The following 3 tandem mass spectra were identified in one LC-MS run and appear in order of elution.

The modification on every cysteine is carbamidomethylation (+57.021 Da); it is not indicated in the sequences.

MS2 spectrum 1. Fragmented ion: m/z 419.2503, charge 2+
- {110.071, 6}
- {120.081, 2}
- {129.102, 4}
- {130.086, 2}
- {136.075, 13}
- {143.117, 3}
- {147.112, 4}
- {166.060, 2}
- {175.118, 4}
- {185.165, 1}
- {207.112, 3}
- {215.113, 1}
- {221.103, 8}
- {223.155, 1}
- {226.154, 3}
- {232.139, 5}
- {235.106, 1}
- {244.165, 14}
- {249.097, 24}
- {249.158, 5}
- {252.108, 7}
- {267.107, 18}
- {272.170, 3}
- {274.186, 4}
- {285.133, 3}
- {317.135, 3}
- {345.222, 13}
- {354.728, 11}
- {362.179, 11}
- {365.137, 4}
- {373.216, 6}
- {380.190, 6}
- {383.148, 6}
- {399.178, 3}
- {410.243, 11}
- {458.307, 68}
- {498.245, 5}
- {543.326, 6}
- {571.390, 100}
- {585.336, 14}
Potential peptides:
1) EHILLGR (highly likely, 95%)
Bonds covered: 6 of 6; Precursor neutral mass: 836.486 Da
Peak annotations: imm(H) = 110.071; y1 = 175.118; y2-NH3 = 215.113; y2 = 232.139; b2-H2O = 249.097; b2 = 267.107; y3 = 345.222; y6²⁺ = 354.728; b3-H2O = 362.179; b3 = 380.190; prec-H2O²⁺ = 410.243; y4 = 458.307; y5 = 571.390

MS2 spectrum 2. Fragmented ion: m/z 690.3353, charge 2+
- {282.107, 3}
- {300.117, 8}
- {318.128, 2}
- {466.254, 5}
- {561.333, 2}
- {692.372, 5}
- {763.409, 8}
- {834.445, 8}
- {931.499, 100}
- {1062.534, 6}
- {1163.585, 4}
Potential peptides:
1) DTTMPAAMATTLR (almost certain, 99%)
Bonds covered: 7 of 12; Precursor neutral mass: 1378.656 Da
Peak annotations: b3-H2O = 300.117; b3 = 318.128; y9²⁺ = 466.254; y5 = 561.333; y6 = 692.372; y7 = 763.409; y8 = 834.445; y9 = 931.499; y10 = 1062.534; y11 = 1163.585

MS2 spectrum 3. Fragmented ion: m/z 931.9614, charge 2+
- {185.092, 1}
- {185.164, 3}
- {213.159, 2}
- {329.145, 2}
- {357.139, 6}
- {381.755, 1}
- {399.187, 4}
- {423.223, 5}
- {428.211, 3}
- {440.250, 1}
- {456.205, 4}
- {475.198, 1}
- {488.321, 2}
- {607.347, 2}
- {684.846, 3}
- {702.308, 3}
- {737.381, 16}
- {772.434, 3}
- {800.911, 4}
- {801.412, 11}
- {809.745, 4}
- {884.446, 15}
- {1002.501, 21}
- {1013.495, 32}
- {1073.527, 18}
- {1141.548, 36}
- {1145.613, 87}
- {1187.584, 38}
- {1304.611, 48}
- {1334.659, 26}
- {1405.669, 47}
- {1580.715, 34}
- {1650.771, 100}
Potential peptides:
1) VIGSTTYQEFSNIFEK (almost certain, 99%)
Bonds covered: 8 of 15; Precursor neutral mass: 1861.908 Da
Peak annotations: a2 = 185.164; b2 = 213.159; y3 = 423.223; b5-H2O = 440.250; y6 = 737.381; y7 = 884.446; y8 = 1013.495; y9 = 1141.548; y10 = 1304.611; y11 = 1405.669; y14 = 1650.771

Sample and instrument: The proteins were cleaved with trypsin. Analysis was carried out on Q Exactive.